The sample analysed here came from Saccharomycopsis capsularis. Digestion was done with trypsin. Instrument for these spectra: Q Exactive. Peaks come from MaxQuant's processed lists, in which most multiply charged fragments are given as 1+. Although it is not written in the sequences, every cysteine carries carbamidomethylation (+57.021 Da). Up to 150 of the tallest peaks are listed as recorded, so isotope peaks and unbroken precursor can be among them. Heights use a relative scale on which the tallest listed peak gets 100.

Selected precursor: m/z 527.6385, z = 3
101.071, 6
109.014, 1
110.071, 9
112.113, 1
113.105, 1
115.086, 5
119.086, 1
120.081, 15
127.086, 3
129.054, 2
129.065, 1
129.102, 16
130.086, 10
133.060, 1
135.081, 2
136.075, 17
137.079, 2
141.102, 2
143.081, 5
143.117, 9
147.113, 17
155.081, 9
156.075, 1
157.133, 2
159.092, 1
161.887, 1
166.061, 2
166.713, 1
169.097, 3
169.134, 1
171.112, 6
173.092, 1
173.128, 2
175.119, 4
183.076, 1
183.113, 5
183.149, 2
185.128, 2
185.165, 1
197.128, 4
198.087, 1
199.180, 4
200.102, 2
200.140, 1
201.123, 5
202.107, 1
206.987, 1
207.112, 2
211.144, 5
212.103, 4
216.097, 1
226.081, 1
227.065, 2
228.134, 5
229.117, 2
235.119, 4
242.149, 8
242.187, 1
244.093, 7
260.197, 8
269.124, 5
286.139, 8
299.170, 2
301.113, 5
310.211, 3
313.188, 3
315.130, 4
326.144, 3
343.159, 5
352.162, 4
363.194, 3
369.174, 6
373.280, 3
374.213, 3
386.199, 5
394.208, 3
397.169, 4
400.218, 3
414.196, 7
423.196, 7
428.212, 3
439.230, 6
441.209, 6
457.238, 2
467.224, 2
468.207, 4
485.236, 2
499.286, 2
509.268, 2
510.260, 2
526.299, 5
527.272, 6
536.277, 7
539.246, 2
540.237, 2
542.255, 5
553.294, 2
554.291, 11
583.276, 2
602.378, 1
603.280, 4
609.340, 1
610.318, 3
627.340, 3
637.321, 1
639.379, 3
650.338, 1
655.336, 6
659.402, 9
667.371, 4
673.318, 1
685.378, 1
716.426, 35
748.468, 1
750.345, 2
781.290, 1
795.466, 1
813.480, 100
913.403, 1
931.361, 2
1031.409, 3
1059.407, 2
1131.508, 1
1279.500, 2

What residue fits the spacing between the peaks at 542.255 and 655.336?
That is a gap of 113.081, so it matches leucine or isoleucine (L/I) (residue mass 113.084).

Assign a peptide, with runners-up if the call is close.
AAVQDGILPGGGTALLK
Certainty: 0.99

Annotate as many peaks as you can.
813.480 = y(9), 716.426 = y(8), 147.113 = y(1), 129.102 = y(1)-H2O, 130.086 = y(1)-NH3, 659.402 = y(7), 143.117 = internal AV-CO, 155.081 = internal PG, 260.197 = y(2), 286.139 = internal DGI, 242.149 = b(3), 244.093 = internal QD, 414.196 = internal AVQD, 655.336 = b(7), 441.209 = internal PGGGTA, 101.071 = immonium Q, 171.112 = internal AV, 115.086 = a(2), 143.081 = b(2), 542.255 = b(6), 269.124 = internal PGGG, 228.134 = internal VQ, 301.113 = internal QDG, 211.144 = internal LP, 343.159 = internal VQD, 468.207 = b(5)-NH3, 212.103 = internal PGG, 127.086 = internal PG-CO, 627.340 = a(7), 373.280 = y(3), 485.236 = b(5), 299.170 = internal AVQ, 183.149 = internal LP-CO, 157.133 = internal AL-CO, 467.224 = b(5)-H2O, 185.128 = internal AL, 457.238 = a(5), 242.187 = y(2)-H2O, 198.087 = internal GGT-H2O, 795.466 = y(9)-H2O, 216.097 = internal GGT, 173.092 = internal TA, 200.140 = internal VQ-CO

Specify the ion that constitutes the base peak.
Ion y(9) is the peak at m/z 813.480: the last 9 residues (PGGGTALLK), charge 1+.

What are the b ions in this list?
b2, b3, b5, b6 and b7.

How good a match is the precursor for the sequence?
Against the calculated m/z of 527.6384, the error is +0.2 ppm.

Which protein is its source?
Chaperone ATPase (DASC09_038760, A0AAV5QPB2, Saccharomycopsis crataegensis), residues 427 to 443.